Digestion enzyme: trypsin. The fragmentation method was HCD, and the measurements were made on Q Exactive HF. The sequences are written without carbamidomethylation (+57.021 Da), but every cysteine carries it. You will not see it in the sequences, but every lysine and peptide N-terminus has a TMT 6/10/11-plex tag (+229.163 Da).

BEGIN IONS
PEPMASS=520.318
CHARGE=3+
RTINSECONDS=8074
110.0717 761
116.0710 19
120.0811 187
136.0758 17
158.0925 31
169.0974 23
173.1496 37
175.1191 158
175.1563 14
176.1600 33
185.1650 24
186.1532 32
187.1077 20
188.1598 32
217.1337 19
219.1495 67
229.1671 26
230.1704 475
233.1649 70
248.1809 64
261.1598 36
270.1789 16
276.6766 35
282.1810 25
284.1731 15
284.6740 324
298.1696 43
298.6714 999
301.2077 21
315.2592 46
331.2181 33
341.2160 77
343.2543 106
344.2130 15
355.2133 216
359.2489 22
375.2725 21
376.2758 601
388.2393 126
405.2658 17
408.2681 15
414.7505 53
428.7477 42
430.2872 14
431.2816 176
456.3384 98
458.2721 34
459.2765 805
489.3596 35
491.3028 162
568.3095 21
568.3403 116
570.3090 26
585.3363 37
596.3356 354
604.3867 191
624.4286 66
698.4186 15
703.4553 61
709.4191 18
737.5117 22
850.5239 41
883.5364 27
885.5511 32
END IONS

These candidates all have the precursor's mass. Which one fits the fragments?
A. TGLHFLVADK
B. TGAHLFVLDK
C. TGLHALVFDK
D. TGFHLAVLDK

Result: B, TGAHLFVLDK. The b and y ions that match come to 4 for A, 13 for B, 7 for C and 7 for D.

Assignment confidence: firm
Annotation: 376.2758 (y1), 491.3028 (y2), 604.3867 (y3), 703.4553 (y4), 850.5239 (y5), 331.2181 (b1), 388.2393 (b2), 459.2765 (b3), 596.3356 (b4), 298.6714 (b4^2+), 709.4191 (b5), 355.2133 (b5^2+), 428.7477 (b6^2+), 359.2489 (y1-NH3), 431.2816 (a3), 568.3403 (a4), 233.1649 (internal-LF-CO), 261.1598 (internal-LF), 110.0717 (H immonium), 120.0811 (F immonium), 230.1704 (tag ion)